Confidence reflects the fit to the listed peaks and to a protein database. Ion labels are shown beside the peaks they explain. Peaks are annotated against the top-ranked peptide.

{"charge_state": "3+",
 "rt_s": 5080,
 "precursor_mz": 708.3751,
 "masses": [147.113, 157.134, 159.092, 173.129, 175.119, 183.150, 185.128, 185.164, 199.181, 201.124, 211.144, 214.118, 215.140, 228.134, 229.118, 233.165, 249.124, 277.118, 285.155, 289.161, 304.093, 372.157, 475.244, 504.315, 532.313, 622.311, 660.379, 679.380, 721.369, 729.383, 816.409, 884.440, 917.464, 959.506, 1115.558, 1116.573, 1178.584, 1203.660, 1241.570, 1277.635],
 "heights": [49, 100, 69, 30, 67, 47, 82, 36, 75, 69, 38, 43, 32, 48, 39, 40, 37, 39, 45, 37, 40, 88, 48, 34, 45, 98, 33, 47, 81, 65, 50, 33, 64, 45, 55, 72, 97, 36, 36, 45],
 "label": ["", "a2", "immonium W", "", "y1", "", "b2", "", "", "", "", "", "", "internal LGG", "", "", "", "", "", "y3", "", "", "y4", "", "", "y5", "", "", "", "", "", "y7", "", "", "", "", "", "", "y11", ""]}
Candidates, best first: {"LALDATIALGGENYVFWGGR": 0.90}
Modified residues: none
Calculated mass: 2122.0847 Da
Precursor mass error: +8.8 ppm
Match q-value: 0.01
Precursor neutral mass: 2122.103 Da
Residues whose order the peaks leave open: L1-A2, L3-L9, G10-N13, Y14-V15

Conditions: Taxonomy: Maribacter sp. MAR_2009_72. Sample details: strain: MAR_2009_72 (DSM 29384); material: cells; medium: HaHa_100V with 0.3 g/L casamino acids; treatment: galactose; dose: 2 g/L; time: harvest at OD600 0.25. Enzymatic digestion was performed using trypsin. Acquisition details: instrument Q Exactive HF, fragmentation HCD.